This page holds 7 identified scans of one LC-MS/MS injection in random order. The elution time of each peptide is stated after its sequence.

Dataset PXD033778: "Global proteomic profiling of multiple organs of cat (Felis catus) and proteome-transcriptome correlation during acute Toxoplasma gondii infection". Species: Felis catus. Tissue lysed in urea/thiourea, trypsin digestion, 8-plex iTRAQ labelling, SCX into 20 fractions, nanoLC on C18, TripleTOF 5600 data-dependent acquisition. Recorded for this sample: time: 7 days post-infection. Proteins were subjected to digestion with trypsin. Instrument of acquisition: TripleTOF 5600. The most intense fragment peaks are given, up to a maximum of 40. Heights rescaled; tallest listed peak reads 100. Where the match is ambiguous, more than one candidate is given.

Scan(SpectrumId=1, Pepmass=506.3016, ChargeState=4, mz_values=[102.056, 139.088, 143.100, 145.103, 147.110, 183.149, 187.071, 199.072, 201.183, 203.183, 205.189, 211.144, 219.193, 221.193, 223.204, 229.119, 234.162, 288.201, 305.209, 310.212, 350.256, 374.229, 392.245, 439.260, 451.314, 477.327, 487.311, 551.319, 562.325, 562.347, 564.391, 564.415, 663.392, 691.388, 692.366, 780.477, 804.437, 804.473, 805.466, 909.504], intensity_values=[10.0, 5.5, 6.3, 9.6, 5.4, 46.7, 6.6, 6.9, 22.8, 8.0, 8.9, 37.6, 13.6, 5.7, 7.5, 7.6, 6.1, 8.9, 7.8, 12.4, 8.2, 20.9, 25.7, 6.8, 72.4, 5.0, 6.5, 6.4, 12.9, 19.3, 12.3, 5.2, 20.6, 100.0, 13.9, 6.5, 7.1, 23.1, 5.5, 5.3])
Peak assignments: 451.314 y1 | 564.391 y2 | 780.477 y4 | 909.504 y5 | 392.245 b1 | 562.347 b3 | 691.388 b4 | 804.473 b5 | 487.311 b2-H2O | 477.327 a2 | 663.392 a4 | 183.149 int IP-CO | 187.071 int GE | 211.144 int IP | 229.119 int VE | 310.212 int PIV | 102.056 Imm-E | 305.209 tag ion
Match: (itraq8)-SLGEIPIVESEIK(itraq8)
P(correct): 99%
Next best: nothing close
Retention time: 41.2 min

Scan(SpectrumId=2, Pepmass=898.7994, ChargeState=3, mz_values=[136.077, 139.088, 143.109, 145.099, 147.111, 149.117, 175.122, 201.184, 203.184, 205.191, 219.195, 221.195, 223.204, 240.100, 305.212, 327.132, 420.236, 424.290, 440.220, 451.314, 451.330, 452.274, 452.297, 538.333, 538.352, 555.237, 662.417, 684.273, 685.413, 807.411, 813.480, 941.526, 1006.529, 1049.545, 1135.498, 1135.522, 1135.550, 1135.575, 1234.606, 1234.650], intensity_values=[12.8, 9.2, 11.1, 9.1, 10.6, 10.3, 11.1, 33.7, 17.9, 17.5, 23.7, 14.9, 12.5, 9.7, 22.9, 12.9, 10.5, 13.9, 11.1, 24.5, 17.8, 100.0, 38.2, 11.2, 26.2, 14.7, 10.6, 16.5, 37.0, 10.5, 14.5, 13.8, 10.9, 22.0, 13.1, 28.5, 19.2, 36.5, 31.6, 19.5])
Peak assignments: 451.314 y1 | 538.352 y2 | 685.413 y3 | 813.480 y4 | 941.526 y5 | 452.274 b1 | 662.417 b3 | 1006.529 b7 | 1135.550 b8 | 1234.606 b9 | 424.290 a1 | 555.237 int PLGGDD | 305.212 tag ion
Match: (itraq8)-FPLGGDDEVMSSTLQQFSK(itraq8)
P(correct): 99%
Next best: nothing close
Retention time: 47.5 min

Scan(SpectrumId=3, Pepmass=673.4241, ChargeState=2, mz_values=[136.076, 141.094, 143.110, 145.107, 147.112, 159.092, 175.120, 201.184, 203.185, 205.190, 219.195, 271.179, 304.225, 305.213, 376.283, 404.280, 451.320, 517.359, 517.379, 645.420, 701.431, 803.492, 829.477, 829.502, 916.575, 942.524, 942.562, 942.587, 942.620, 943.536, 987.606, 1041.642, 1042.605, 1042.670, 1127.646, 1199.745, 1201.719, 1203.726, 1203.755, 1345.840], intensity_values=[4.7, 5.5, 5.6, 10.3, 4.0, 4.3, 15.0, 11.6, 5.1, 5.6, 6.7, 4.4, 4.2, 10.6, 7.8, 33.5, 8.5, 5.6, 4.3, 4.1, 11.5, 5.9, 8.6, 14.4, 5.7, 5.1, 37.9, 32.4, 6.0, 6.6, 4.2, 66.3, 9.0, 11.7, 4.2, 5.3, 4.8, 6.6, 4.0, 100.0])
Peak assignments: 175.120 y1 | 701.431 y7 | 829.477 y8 | 942.562 y9 | 404.280 b1 | 517.359 b2 | 645.420 b3 | 803.492 b5 | 916.575 b6 | 987.606 b7 | 271.179 y2-NH3 | 1041.642 b8-NH3 | 376.283 a1 | 1345.840 p | 305.213 tag ion
Match: (itraq8)-VLQSALAAIR
P(correct): 99%
Next best: nothing close
Retention time: 46.3 min

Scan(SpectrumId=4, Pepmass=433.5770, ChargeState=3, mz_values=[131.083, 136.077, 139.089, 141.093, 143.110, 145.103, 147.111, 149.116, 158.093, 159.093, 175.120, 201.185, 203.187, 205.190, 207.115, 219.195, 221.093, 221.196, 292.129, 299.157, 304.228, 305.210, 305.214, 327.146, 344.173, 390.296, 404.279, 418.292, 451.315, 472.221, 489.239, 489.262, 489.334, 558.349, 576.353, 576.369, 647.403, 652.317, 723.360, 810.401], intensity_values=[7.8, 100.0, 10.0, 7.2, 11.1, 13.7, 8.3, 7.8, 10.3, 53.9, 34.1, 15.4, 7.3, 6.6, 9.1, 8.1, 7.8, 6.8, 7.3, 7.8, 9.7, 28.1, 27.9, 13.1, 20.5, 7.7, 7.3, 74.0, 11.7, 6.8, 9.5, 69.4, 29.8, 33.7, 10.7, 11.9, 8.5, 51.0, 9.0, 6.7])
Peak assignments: 175.120 y1 | 489.262 y4 | 652.317 y5 | 723.360 y6 | 810.401 y7 | 418.292 b1 | 489.334 b2 | 576.369 b3 | 647.403 b4 | 158.093 y1-NH3 | 344.173 y2-NH3 | 472.221 y4-NH3 | 558.349 b3-H2O | 390.296 a1 | 221.093 int YG | 292.129 int AYG | 136.077 Imm-Y | 159.093 Imm-W | 305.214 tag ion
Match: (itraq8)-LASAYGAWR
P(correct): 99%
Next best: nothing close
Retention time: 33.5 min

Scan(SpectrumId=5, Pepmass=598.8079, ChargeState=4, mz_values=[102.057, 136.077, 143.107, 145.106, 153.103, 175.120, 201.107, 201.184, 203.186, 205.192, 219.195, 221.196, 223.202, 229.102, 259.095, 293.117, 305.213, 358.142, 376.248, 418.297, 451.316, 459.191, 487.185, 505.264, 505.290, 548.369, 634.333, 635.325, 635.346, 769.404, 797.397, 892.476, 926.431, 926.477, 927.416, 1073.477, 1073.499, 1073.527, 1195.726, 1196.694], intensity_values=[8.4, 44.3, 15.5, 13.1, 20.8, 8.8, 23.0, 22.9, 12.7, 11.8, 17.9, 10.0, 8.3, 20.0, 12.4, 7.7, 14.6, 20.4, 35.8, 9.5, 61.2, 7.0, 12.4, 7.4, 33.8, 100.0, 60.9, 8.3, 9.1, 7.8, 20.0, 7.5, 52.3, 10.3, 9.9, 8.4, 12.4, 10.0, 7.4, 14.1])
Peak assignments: 451.316 y1 | 548.369 y2 | 376.248 b1 | 505.290 b2 | 634.333 b3 | 797.397 b4 | 926.431 b5 | 1073.499 b6 | 769.404 a4 | 358.142 int PME | 459.191 int TPME | 487.185 int PMEE | 136.077 Imm-Y | 305.213 tag ion
Match: (itraq8)-AEEYEFLTPMEEAPK(itraq8)
P(correct): 99%
Next best: nothing close
Retention time: 40.0 min

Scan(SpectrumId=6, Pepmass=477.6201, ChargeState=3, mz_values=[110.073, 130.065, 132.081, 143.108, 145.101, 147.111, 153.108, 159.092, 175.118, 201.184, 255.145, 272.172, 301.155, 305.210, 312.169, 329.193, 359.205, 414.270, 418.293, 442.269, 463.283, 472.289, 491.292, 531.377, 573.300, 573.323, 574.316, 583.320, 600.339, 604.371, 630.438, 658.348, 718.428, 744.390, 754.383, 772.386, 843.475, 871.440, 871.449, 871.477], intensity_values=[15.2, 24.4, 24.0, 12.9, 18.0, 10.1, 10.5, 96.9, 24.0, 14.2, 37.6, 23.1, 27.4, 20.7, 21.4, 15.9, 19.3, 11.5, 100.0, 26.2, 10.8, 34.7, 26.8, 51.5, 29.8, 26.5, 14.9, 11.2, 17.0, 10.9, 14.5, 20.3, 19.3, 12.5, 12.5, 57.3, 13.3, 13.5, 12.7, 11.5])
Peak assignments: 175.118 y1 | 272.172 y2 | 359.205 y3 | 472.289 y4 | 600.339 y5 | 491.292 b1 | 604.371 b2 | 718.428 b3 | 255.145 y2-NH3 | 583.320 y5-NH3 | 442.269 int IQLS | 159.092 Imm-W
Match: (itraq8)-WLNIQLSPR
P(correct): 90%
Next best: nothing close
Retention time: 42.2 min

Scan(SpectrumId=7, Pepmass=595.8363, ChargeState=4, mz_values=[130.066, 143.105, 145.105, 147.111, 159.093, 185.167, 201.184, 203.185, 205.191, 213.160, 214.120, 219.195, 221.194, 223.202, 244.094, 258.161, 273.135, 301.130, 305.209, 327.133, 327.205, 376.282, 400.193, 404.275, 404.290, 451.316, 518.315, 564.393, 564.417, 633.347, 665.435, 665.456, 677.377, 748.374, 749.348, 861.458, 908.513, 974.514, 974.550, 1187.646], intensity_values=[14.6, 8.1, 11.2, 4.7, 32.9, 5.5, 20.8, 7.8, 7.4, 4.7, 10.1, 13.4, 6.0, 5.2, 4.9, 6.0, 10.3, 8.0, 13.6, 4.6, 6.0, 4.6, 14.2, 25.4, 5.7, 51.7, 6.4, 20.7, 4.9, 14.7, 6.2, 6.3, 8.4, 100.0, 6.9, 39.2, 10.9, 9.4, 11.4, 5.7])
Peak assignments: 451.316 y1 | 564.393 y2 | 665.456 y3 | 908.513 y5 | 404.275 b1 | 518.315 b2 | 633.347 b3 | 748.374 b4 | 861.458 b5 | 974.550 b6 | 1187.646 b8 | 376.282 a1 | 213.160 int IV | 214.120 int VN | 244.094 int NE | 273.135 int NW-CO | 301.130 int NW | 400.193 int VNW | 159.093 Imm-W | 305.209 tag ion
Match: (itraq8)-VNDDIIVNWVNETLK(itraq8)
P(correct): 99%
Next best: nothing close
Retention time: 51.5 min